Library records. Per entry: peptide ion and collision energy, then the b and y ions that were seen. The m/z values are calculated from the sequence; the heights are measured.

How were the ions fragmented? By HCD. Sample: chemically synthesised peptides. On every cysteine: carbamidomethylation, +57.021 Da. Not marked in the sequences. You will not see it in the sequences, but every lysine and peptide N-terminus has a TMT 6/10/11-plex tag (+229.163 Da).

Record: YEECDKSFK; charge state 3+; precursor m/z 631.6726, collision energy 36
376.276 260 y1+
393.234 180 b1+
484.321 999 y4++
522.276 200 b2+
523.344 110 y2+
541.834 60 y5++
610.376 230 y3+
621.849 150 y6++
642.321 110 b6++
651.319 130 b3+
685.837 90 b7++
686.371 230 y7++
750.892 300 y8++
759.371 70 b8++
811.349 50 b4+
926.376 619 b5+
967.634 30 y4+
1082.661 10 y5+
1242.692 20 y6+

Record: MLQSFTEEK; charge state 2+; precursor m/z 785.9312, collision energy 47
361.211 999 b1+
376.276 250 y1+
474.295 310 b2+
505.318 90 y2+
602.353 190 b3+
634.361 40 y3+
689.385 100 b4+
735.409 40 y4+
836.454 20 b5+
882.477 20 y5+
937.501 10 b6+
969.509 20 y6+

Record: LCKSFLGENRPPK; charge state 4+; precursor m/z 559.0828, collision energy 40
237.168 120 y2++
285.694 330 y3++
343.254 490 b1+
363.745 40 y4++
376.276 839 y1+
420.766 619 y5++
430.775 120 b3++
473.328 889 y2+
474.291 160 b4++
485.288 20 y6++
503.285 140 b2+
513.798 120 y7++
547.825 460 b5++
555.317 290 b10+++
570.381 999 y3+
577.682 40 y11+++
604.367 320 b6++
631.026 230 y12+++
632.878 360 b7++
687.391 360 y10++
697.399 450 b8++
754.421 290 b9++
832.471 40 b10++
840.525 40 y5+
946.035 50 y12++
1026.589 100 y7+
1139.673 60 y8+
1286.742 60 y9+
1373.774 70 y10+

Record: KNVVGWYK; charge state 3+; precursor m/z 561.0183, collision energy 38
294.218 110 b1++
351.239 599 b2++
376.276 390 y1+
400.773 999 b3++
450.308 529 b4++
478.818 400 b5++
539.339 500 y2+
571.858 210 b6++
587.428 60 b1+
653.390 90 b7++
701.471 80 b2+
725.418 140 y3+
782.440 589 y4+
800.539 70 b3+
881.508 230 y5+
899.608 50 b4+
956.629 60 b5+
980.577 30 y6+
1094.620 50 y7+
1142.709 20 b6+

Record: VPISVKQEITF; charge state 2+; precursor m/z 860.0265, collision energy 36
166.086 30 y1+
267.134 40 y2+
329.239 979 b1+
426.291 40 b2+
539.375 70 b3+
541.871 60 b6++
605.900 70 b7++
626.407 100 b4+
670.421 500 b8++
725.476 60 b5+
726.963 130 b9++
777.487 80 b10++
994.577 240 y6+
1093.646 80 y7+
1180.677 250 y8+
1293.762 60 y9+
1390.814 999 y10+